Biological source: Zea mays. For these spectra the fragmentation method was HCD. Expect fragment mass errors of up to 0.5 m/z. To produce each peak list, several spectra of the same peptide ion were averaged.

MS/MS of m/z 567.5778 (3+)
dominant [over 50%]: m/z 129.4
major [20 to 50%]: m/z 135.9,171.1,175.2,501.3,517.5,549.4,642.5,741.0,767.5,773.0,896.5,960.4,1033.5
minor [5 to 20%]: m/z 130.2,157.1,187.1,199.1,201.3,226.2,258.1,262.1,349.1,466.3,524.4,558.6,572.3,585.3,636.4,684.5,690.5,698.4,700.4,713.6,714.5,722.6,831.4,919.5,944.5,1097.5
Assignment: GVTC(cam)SVHEMSM(ox)YQR
How sure: high, 85%
Could also be: GVTC(cam)SVHEM(ox)SMYQR - very low, 15%
PTMs: carbamidomethylation on C4 and oxidation on M11
Assignments for the first candidate: {"135.9": "Imm-Y", "157.1": "b2", "175.2": "y1", "258.1": "b3", "466.3": "y3", "501.3": "b9++", "549.4": "y8++", "642.5": "y10++", "700.4": "y5", "713.6": "y11-H2O++", "722.6": "y11++", "773.0": "y12++", "831.4": "y6", "960.4": "y7", "1097.5": "y8"}